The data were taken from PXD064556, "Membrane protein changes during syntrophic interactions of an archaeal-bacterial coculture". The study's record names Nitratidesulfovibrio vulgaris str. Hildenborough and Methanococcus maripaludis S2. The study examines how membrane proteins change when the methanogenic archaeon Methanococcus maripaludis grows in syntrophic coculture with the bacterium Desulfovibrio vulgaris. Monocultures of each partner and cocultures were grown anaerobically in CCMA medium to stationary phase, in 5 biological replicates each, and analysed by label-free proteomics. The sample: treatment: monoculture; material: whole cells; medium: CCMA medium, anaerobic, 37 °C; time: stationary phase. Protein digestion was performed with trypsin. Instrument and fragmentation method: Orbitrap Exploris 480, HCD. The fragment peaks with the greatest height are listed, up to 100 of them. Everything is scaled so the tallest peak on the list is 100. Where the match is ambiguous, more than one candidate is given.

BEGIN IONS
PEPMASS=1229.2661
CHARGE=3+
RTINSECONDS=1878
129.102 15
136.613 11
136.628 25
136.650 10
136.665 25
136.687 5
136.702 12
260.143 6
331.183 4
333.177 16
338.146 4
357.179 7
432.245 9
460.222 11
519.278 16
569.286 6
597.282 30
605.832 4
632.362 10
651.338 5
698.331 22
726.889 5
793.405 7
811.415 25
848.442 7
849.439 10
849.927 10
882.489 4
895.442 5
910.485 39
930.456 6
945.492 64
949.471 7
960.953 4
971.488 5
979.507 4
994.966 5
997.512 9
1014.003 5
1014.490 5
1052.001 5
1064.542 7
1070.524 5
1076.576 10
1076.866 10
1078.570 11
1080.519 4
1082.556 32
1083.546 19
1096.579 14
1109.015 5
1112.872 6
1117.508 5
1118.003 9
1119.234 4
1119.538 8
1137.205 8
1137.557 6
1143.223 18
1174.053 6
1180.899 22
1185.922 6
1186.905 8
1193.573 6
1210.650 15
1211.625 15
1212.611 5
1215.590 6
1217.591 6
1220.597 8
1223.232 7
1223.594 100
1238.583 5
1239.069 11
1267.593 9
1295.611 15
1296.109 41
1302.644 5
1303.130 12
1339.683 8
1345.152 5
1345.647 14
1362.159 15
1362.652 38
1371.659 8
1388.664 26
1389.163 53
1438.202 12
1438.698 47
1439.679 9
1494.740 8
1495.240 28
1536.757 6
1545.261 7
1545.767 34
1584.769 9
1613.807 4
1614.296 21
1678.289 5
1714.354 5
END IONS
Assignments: 333.177: y3+; 432.245: y4+; 519.278: y5+; 632.362: y6+; 848.442: y8+; 945.492: y9+; 1082.556: y10+; 1210.650: y11+; 605.832: y11++; 1339.683: y12+; 726.889: y13++; 849.439: y15++; 949.471: y17++; 1014.003: y18++; 1193.573: y21++; 1295.611: y23++; 1345.152: y24++; 1388.664: y25++; 1438.202: y26++; 1494.740: y27++; 1545.261: y28++; 1613.807: y29++; 1678.289: y30++; 260.143: b2+; 331.183: b3+; 460.222: b4+; 597.282: b5+; 698.331: b6+; 811.415: b7+; 910.485: b8+; 997.512: b9+; 1096.579: b10+; 930.456: b17++; 994.966: b18++; 1052.001: b19++; 1117.508: b20++; 1174.053: b21++; 1238.583: b22++; 1302.644: b23++; 129.102: y1-H2O+; 1064.542: y10-H2O+; 1536.757: y28-NH3++; 793.405: b7-H2O+; 979.507: b9-H2O+; 1078.570: b10-H2O+; 1109.015: b20-NH3++; 1362.159: b24-H2O++; 1362.652: b24-NH3++; 569.286: a5+; 882.489: a8+; 1223.594: prec-NH3+++; 338.146: internal-AEH; 1118.003: b20++ 13C; 1296.109: y23++ 13C; 1345.647: y24++ 13C; 1389.163: y25++ 13C; 1495.240: y27++ 13C
Top hit: MKAEHTLVSVGFTEEEAENMLEKHPSELSVGEK
Confidence: high
Mods: none
Calculated mass: 3684.7651 Da
Matched intensity: 64%
Bonds covered: 25 of 32
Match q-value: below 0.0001
Order not shown by the fragments: M1-K2, G11-F12, T13-E15, S26-E27, G31-K33